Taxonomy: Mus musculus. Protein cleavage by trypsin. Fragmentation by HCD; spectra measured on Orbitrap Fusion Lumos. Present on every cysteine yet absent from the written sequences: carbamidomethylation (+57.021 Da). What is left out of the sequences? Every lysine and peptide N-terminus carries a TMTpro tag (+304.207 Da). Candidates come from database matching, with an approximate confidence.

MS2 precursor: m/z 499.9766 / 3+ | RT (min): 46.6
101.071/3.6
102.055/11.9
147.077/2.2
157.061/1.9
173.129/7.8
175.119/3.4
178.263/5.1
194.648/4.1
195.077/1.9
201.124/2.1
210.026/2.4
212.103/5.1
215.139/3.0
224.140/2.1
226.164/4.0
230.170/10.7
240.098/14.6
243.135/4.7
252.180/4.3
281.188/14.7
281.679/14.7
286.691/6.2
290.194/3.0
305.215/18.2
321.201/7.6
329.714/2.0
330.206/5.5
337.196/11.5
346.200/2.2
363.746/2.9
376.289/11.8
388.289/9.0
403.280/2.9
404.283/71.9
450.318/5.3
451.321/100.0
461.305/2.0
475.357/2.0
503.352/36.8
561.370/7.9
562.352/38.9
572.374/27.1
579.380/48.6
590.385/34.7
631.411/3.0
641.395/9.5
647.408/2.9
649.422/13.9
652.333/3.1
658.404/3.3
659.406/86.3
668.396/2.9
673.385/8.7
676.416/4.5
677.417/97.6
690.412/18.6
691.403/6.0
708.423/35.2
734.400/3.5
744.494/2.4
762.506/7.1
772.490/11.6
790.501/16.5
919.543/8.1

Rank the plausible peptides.
VVSSIEQK (high)

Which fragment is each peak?
101.07  imm Q
102.06  imm E
173.13  internal-SI-28
201.12  internal-SI
215.14  internal-IE-28
226.16  y_1(2+)
243.14  internal-IE
281.68  y_2-17(2+)
290.19  y_2(2+)
305.22  tag ion
346.20  y_3-17(2+)
376.29  a_1
404.28  b_1
451.32  y_1
475.36  a_2
503.35  b_2
561.37  y_2-18
562.35  y_2-17
572.37  b_3-18
579.38  y_2
590.39  b_3
649.42  a_4
659.41  b_4-18
677.42  b_4
690.41  y_3-18
708.42  y_3
762.51  a_5
772.49  b_5-18
790.50  b_5
919.54  b_6

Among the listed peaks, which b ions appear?
b1, b2, b3, b4, b5 and b6.